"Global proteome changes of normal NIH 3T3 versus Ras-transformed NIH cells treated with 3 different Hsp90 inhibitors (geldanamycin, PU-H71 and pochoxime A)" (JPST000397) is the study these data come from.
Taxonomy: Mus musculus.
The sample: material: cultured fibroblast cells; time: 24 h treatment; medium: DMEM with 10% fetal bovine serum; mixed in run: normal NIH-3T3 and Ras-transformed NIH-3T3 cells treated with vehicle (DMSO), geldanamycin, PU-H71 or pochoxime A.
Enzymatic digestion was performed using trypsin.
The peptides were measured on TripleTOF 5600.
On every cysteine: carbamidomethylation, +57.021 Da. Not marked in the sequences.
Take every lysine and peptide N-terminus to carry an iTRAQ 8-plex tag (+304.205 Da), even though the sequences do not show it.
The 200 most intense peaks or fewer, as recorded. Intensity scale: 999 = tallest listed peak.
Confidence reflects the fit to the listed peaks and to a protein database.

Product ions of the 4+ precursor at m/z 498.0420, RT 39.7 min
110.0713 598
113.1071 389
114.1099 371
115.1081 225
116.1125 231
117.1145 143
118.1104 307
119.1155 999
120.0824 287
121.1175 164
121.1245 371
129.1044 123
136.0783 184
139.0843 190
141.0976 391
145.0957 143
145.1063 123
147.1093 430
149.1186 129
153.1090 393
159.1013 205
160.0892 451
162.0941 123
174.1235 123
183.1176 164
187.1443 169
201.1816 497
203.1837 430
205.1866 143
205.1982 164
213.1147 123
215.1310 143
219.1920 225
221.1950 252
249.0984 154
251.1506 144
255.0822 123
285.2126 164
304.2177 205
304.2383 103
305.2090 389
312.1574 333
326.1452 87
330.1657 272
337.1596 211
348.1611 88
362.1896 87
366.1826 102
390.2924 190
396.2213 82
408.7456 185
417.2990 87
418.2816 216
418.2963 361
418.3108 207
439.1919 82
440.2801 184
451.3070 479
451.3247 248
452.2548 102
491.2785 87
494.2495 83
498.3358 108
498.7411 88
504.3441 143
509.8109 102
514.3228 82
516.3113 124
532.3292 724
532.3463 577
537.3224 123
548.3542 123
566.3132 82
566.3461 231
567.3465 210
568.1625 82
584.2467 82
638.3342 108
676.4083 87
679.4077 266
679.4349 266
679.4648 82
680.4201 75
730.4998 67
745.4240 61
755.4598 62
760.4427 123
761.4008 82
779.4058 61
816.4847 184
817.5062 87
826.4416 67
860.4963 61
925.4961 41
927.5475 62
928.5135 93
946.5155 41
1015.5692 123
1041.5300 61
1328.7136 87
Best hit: LNLDTLAQHLDK [0.99]
Theoretical neutral mass: 1988.1516 Da | Explained intensity: 35% | Cleavages seen: 8 of 11 | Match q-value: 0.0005 | From protein: sn-1-specific diacylglycerol lipase ABHD11 (Abhd11, Q8K4F5) | Measured neutral mass: 1988.139 Da | Order not shown by the fragments: L3-D4, T5-L6, A7-Q8
Fragment assignments:
110.0713 → imm H
113.1071 → reporter ion
114.1099 → reporter ion
115.1081 → reporter ion
116.1125 → reporter ion
117.1145 → reporter ion
118.1104 → reporter ion
119.1155 → reporter ion
121.1175 → reporter ion
312.1574 → int LDT-H2O
330.1657 → int LDT
337.1596 → int AQH
408.7456 → y4++
418.2963 → b1
451.3247 → y1
504.3441 → a2
514.3228 → b2-H2O
532.3463 → b2
566.3461 → y2
679.4349 → y3
760.4427 → b4
761.4008 → b11-NH3++
816.4847 → y4
1015.5692 → y6